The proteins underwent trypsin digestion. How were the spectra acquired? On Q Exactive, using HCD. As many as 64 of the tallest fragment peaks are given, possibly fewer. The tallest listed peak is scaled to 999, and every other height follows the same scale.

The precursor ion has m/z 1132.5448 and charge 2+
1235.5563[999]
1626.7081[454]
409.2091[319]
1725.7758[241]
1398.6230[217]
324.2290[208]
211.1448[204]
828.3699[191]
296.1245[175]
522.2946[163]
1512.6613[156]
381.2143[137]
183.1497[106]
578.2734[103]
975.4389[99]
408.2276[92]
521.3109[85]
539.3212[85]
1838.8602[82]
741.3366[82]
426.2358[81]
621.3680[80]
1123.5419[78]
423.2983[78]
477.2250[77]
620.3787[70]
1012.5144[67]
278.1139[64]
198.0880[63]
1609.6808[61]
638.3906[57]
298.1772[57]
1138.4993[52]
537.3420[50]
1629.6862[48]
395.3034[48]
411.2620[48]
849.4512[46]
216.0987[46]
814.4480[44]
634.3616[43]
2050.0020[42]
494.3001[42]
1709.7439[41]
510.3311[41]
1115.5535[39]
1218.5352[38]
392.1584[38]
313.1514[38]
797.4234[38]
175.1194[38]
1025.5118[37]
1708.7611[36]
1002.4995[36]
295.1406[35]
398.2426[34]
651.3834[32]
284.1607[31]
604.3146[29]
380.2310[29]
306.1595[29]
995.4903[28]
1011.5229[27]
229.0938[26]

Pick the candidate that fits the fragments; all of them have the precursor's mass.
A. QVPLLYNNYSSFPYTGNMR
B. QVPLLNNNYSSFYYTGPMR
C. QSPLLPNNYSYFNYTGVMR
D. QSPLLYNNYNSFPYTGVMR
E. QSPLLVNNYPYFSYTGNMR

Answer: E, QSPLLVNNYPYFSYTGNMR. Count of matched b and y ions: 5 for A, 2 for B, 8 for C, 8 for D and 19 for E.

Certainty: 99%
Peaks accounted for:
y(1)+: 175.12
internal PL-CO: 183.15
b(2)-H2O+: 198.09
internal PL: 211.14
b(2)+: 216.10
internal NN: 229.09
internal NY: 278.11
b(3)-H2O+: 295.14
b(3)-NH3+: 296.12
internal SPL: 298.18
y(2)+: 306.16
b(3)+: 313.15
internal PLL: 324.23
internal NNY: 392.16
a(4)+: 398.24
b(4)-H2O+: 408.23
b(4)-NH3+: 409.21
internal SPLL: 411.26
internal PLLV: 423.30
b(4)+: 426.24
y(4)+: 477.23
b(5)-H2O+: 521.31
b(5)-NH3+: 522.29
internal PLLVN: 537.34
b(5)+: 539.32
y(5)+: 578.27
b(6)-H2O+: 620.38
b(6)-NH3+: 621.37
b(6)+: 638.39
internal PLLVNN: 651.38
y(6)+: 741.34
y(7)+: 828.37
b(8)-NH3+: 849.45
y(8)+: 975.44
b(9)-H2O+: 1011.52
b(9)-NH3+: 1012.51
parent-H2O++: 1123.54
y(9)+: 1138.50
y(10)-NH3+: 1218.54
y(10)+: 1235.56
y(11)+: 1398.62
y(12)+: 1512.66
y(13)-NH3+: 1609.68
y(13)+: 1626.71
y(14)-NH3+: 1708.76
y(14)+: 1725.78
y(15)+: 1838.86